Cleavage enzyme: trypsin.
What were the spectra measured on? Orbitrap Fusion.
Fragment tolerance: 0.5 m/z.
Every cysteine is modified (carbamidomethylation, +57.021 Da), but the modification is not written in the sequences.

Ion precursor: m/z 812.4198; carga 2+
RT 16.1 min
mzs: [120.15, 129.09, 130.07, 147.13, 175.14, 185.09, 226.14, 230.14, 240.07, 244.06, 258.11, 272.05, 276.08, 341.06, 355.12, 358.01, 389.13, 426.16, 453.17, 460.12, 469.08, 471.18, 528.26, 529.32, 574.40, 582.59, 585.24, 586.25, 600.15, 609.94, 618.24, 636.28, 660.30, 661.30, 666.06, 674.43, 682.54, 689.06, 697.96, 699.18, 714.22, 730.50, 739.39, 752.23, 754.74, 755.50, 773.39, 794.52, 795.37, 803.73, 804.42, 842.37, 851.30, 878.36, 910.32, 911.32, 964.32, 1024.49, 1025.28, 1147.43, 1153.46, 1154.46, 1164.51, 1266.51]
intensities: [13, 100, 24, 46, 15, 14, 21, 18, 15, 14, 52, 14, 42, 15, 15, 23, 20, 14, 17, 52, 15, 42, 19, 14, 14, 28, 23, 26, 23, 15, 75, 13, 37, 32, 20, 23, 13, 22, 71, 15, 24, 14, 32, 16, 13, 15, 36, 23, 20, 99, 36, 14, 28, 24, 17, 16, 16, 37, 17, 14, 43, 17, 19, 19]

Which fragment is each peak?
147.13,y1+ +K
276.08,y2+ +E
389.13,y3+ +I
460.12,y4+ +A
660.30,y6+ +AE
773.39,y7+ +L
910.32,y8+ +H
1024.49,y9+ +N
1153.46,y10+ +E
1266.51,y11+ +L
697.96,y12++ +K
755.50,y13++ +D
230.14,b2+ +ND
358.01,b3+ +K
471.18,b4+ +L
600.15,b5+ +E
714.22,b6+ +N
851.30,b7+ +H
426.16,b7++
964.32,b8+ +L
1164.51,b10+ +AE
618.24,b11++ +A
739.39,b13++ +IE
129.09,y1-H2O+
258.11,y2-H2O+
341.06,b3-NH3+
453.17,b4-H2O+
1147.43,b10-NH3+
803.73,p-H2O++
1154.46,y10+ iso1

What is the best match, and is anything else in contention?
{"NDKLENHLAEAIEK": "secure, 99%"}

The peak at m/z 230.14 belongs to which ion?
Ion: b2+. m/z: 230.14. Corresponds to the first 2 residues (ND), charge 1+.